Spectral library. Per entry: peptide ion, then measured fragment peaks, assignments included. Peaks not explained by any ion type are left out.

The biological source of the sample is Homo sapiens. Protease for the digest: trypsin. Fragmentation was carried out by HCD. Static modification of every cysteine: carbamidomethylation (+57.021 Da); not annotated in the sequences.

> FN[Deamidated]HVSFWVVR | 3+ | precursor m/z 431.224
110.071 0.088 Imm-H
120.081 0.488 Imm-F
159.091 0.615 Imm-W
171.148 0.041 VV-CO internal
175.119 0.290 y1
187.130 0.036 y3 2+
199.143 0.044 VV internal
225.097 0.035 N[Deamidated]H-CO internal
237.133 0.049 HV internal
253.093 0.066 N[Deamidated]H internal
257.161 0.086 y2-NH3
271.657 0.158 y4-NH3 2+
274.187 0.487 y2
306.158 0.057 FW-CO internal
334.152 0.042 FW internal
352.160 0.044 N[Deamidated]HV internal
373.255 1.000 y3
382.149 0.047 b3-H2O
400.161 0.167 b3
471.236 0.043 a4
499.231 0.088 b4
558.267 0.020 a5
559.334 0.432 y4
568.252 0.139 b5-H2O
586.262 0.121 b5
705.335 0.045 a6
706.400 0.055 y5
715.321 0.118 b6-H2O
733.326 0.104 b6
793.432 0.051 y6
919.408 0.035 b7
Confidence: 99%